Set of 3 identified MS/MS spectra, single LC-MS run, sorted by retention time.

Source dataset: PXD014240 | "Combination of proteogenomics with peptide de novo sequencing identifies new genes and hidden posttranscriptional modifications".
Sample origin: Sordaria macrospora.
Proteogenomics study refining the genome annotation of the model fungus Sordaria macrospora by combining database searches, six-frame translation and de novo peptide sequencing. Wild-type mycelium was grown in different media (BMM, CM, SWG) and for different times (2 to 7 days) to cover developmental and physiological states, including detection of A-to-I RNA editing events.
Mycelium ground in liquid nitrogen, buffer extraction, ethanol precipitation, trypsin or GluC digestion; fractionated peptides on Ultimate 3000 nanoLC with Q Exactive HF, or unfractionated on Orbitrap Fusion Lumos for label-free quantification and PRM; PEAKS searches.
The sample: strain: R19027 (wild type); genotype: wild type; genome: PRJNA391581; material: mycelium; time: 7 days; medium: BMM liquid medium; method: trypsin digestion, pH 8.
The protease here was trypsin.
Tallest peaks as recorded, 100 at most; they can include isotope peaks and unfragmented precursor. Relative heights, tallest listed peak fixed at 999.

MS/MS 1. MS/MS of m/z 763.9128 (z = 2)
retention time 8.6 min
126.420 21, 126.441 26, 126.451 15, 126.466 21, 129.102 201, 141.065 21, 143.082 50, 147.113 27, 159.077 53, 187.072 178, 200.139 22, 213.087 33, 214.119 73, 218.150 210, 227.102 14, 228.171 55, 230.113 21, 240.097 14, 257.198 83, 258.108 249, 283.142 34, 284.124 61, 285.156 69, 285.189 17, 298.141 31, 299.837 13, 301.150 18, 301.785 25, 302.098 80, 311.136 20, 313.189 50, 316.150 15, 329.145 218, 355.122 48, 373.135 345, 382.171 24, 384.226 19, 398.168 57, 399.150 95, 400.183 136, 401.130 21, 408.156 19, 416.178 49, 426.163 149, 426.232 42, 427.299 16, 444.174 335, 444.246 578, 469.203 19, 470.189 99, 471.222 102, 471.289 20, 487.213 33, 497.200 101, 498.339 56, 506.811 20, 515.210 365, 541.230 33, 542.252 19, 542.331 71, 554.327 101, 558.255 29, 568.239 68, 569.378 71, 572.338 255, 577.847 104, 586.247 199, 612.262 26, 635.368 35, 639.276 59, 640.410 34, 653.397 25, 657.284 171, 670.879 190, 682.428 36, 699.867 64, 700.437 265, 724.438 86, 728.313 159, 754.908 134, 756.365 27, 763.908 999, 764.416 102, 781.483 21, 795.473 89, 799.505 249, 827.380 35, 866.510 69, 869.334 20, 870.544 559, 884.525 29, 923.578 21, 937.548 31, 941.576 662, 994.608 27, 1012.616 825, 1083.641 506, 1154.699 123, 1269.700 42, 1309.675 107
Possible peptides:
* ADADAAAAAVKKPEAK (confidence 0.99)
Peak assignments: 147.113 [y1], 218.150 [y2], 444.246 [y4], 572.338 [y5], 700.437 [y6], 799.505 [y7], 870.544 [y8], 941.576 [y9], 471.289 [y9^2], 1012.616 [y10], 506.811 [y10^2], 1083.641 [y11], 542.331 [y11^2], 1154.699 [y12], 577.847 [y12^2], 635.368 [y13^2], 670.879 [y14^2], 187.072 [b2], 258.108 [b3], 373.135 [b4], 444.174 [b5], 515.210 [b6], 586.247 [b7], 657.284 [b8], 728.313 [b9], 827.380 [b10], 1309.675 [b14], 129.102 [y1-H2O], 200.139 [y2-H2O], 426.232 [y4-H2O], 554.327 [y5-H2O], 682.428 [y6-H2O], 923.578 [y9-H2O], 994.608 [y10-H2O], 240.097 [b3-H2O], 355.122 [b4-H2O], 426.163 [b5-H2O], 497.200 [b6-H2O], 568.239 [b7-H2O], 639.276 [b8-H2O], 159.077 [a2], 230.113 [a3], 416.178 [a5], 487.213 [a6], 558.255 [a7], 754.908 [parent-H2O^2], 763.908 [parent^2], 143.082 [AA internal], 214.119 [AAA internal], 227.102 [PE internal], 228.171 [VK internal], 257.198 [KK internal], 285.156 [AAAA internal], 298.141 [PEA internal], 302.098 [DAD internal], 313.189 [AAAV internal], 329.145 [ADAA internal], 764.416 [parent^2 iso1]

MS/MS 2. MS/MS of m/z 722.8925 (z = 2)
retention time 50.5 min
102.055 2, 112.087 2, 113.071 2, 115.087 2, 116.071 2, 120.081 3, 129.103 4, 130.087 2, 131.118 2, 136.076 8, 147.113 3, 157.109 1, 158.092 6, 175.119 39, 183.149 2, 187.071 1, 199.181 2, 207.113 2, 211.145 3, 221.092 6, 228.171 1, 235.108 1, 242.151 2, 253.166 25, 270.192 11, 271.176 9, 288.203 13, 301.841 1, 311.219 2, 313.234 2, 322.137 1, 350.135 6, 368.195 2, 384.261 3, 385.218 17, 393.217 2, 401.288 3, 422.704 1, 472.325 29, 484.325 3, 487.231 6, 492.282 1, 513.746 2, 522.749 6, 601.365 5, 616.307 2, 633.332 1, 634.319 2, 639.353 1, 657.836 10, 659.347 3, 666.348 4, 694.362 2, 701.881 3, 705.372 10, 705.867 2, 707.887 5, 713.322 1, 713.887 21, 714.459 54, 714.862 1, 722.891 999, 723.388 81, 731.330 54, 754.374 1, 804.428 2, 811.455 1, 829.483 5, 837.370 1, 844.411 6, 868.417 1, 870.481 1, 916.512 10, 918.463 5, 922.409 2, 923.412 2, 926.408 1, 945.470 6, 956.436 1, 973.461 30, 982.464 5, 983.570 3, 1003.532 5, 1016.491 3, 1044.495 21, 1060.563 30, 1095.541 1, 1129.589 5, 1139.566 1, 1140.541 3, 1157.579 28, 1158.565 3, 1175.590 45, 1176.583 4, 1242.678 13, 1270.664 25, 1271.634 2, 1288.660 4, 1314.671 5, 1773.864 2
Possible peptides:
* LRDGSSDLEALLR (confidence 0.99)
Peak assignments: 175.119 [y1], 288.203 [y2], 401.288 [y3], 472.325 [y4], 601.365 [y5], 714.459 [y6], 829.483 [y7], 916.512 [y8], 1003.532 [y9], 1060.563 [y10], 1175.590 [y11], 666.348 [y12^2], 270.192 [b2], 385.218 [b3], 616.307 [b6], 731.330 [b7], 844.411 [b8], 422.704 [b8^2], 973.461 [b9], 487.231 [b9^2], 1044.495 [b10], 522.749 [b10^2], 1157.579 [b11], 1270.664 [b12], 157.109 [y1-H2O], 158.092 [y1-NH3], 271.176 [y2-NH3], 384.261 [y3-NH3], 811.455 [y7-H2O], 1158.565 [y11-NH3], 1314.671 [y12-NH3], 657.836 [y12-NH3^2], 253.166 [b2-NH3], 368.195 [b3-NH3], 713.322 [b7-H2O], 956.436 [b9-NH3], 513.746 [b10-H2O^2], 1139.566 [b11-H2O], 1140.541 [b11-NH3], 1129.589 [a11], 713.887 [parent-H2O^2], 722.891 [parent^2], 102.055 [Imm-E], 112.087 [Imm-R-NH3], 723.388 [parent^2 iso1]
Looks chimeric with: YGEINNDFVM[Oxidation]VK (2+, m/z 722.84): 147.113 [y1], 221.092 [b2], 350.135 [b3], 393.217 [y3], 492.282 [y4], 639.353 [y5], 868.417 [y7], 982.464 [y8]

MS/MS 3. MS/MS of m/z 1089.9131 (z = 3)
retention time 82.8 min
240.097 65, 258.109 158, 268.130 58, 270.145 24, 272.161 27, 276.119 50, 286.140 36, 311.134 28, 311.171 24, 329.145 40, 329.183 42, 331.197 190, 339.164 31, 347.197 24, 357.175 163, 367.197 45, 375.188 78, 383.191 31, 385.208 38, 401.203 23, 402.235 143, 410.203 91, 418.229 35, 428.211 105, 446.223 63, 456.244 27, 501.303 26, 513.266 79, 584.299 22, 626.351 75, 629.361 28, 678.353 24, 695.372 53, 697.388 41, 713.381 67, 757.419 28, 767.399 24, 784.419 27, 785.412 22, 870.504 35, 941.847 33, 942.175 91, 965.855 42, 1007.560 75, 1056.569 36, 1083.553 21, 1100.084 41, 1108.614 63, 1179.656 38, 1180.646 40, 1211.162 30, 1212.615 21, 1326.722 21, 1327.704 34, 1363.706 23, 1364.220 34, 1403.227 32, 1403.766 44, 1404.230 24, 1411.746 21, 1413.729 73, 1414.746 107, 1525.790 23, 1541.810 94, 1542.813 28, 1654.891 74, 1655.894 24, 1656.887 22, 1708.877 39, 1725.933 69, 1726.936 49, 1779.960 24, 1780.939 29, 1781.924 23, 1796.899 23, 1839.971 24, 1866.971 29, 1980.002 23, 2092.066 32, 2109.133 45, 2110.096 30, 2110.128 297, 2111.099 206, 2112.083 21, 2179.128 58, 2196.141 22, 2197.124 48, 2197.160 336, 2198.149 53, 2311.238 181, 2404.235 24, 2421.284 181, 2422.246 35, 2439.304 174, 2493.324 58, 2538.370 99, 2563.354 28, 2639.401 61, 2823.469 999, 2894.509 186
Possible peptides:
* SSTVAPSTVQLSPSSLALQSFATHLQQVAPSK (confidence 0.99)
Peak assignments: 331.197 [y3], 402.235 [y4], 501.303 [y5], 629.361 [y6], 757.419 [y7], 870.504 [y8], 1007.560 [y9], 1108.614 [y10], 1179.656 [y11], 1326.722 [y12], 1541.810 [y14], 1654.891 [y15], 1725.933 [y16], 2110.128 [y20], 2197.160 [y21], 1411.746 [y27^2], 276.119 [b3], 375.188 [b4], 446.223 [b5], 385.208 [y4-NH3], 2421.284 [y23-NH3], 258.109 [b3-H2O], 357.175 [b4-H2O], 428.211 [b5-H2O], 418.229 [a5], 268.130 [PST-H2O internal], 272.161 [TVA internal], 286.140 [PST internal], 311.171 [TVQ-H2O internal], 329.183 [TVQ internal], 456.244 [PSSLA internal], 513.266 [PSTVQ internal], 626.351 [PSTVQL internal], 1542.813 [y14 iso1], 1655.894 [y15 iso1], 1656.887 [y15 iso2], 1726.936 [y16 iso1], 2198.149 [y21 iso1]